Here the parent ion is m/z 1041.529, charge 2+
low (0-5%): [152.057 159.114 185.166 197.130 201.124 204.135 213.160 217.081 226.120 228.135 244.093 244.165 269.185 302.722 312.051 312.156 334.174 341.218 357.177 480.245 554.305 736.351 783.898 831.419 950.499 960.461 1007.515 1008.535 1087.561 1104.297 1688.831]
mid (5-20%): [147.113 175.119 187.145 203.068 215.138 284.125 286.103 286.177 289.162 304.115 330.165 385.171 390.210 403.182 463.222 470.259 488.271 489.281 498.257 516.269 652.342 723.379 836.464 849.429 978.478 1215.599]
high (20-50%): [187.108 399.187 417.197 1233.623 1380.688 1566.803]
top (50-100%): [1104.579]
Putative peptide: ITDSVK(cm)FEPGNLAYVTGGR (confidence 0.75) / something else (confidence 0.25)
Matched peaks: y(11)+ (1104.579), y(13)+ (1380.688), SV internal (187.108), y(12)+ (1233.623), y(14)+ (1566.803), b(4)-H2O+ (399.187), b(4)+ (417.197), y(4)+ (390.210), b(2)+ (215.138), b(5)-H2O+ (498.257), K(cm)FE internal (463.222), y(5)+ (489.281), y(1)+ (175.119), TDSV internal (403.182), TDS-H2O internal (286.103), y(7)+ (723.379), a(5)+ (488.271), b(7)+ (849.429), TDS internal (304.115), b(3)+ (330.165), y(6)+ (652.342), b(5)+ (516.269), b(8)+ (978.478), a(2)+ (187.145), EPG internal (284.125), VK(cm) internal (286.177), y(3)+ (289.162), y(8)+ (836.464), y(12)-H2O+ (1215.599), DS internal (203.068), y(11)-NH3+ (1087.561), b(3)-H2O+ (312.156), VT internal (201.124), b(8)-H2O+ (960.461), y(14)++ (783.898), SV-CO internal (159.114), b(7)-H2O+ (831.419), K(cm)F internal (334.174), b(2)-H2O+ (197.130), y(9)+ (950.499), y(10)+ (1007.515), NL internal (228.135), TD internal (217.081)

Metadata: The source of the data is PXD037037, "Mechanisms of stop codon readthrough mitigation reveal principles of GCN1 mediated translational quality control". The study's record names Caenorhabditis elegans and Homo sapiens. Digestion protease: trypsin. The fragmentation method was HCD, and the measurements were made on Q Exactive HF.